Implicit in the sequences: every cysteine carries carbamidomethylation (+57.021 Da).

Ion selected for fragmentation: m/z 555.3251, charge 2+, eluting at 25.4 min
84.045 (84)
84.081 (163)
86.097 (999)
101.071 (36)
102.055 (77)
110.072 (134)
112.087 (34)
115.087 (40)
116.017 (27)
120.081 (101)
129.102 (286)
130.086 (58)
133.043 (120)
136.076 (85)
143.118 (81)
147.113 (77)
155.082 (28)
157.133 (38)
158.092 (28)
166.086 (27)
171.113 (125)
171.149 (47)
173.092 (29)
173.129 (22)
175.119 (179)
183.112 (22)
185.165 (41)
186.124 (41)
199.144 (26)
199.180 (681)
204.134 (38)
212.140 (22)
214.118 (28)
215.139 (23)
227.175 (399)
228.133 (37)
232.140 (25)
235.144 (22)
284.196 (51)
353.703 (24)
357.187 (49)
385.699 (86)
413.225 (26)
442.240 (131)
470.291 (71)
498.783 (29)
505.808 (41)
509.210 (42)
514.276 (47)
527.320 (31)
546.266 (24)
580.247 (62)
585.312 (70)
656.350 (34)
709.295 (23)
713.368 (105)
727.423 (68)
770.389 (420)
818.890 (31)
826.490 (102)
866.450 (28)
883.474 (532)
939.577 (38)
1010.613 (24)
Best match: IILGGAATHTR
Estimated probability: 99%
Mods: none | Molecular formula: C48H84N16O14 | Precursor mass error: +0.3 ppm | Share of listed intensity explained: 67% | Bonds covered: 9 of 10 | Observed mass: 1108.636 Da
Fragment matches: 86.097 (imm L/I); 110.072 (imm H); 112.087 (imm R-NH3); 143.118 (int LG-CO); 155.082 (int AT-H2O); 158.092 (y(1)-NH3); 171.113 (int LG); 173.092 (int AT); 175.119 (y(1)); 199.180 (a(2)); 227.175 (b(2)); 228.133 (int LGG); 284.196 (int ILG); 357.187 (y(7) 2+); 385.699 (y(8) 2+); 413.225 (y(3)); 442.240 (y(9) 2+); 498.783 (y(10) 2+); 514.276 (y(4)); 585.312 (y(5)); 656.350 (y(6)); 713.368 (y(7)); 770.389 (y(8)); 866.450 (y(9)-NH3); 883.474 (y(9))

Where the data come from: In terms of species, the sample is from Moorella thermoacetica ATCC 39073. Experimental condition: strain: ATCC 39073; material: spores; treatment: sporulation at 55 °C; medium: meat liver agar; extract: total spore protein extract. Cleaved with trypsin. Tandem mass spectra were obtained on Exactive Plus by means of HCD fragmentation.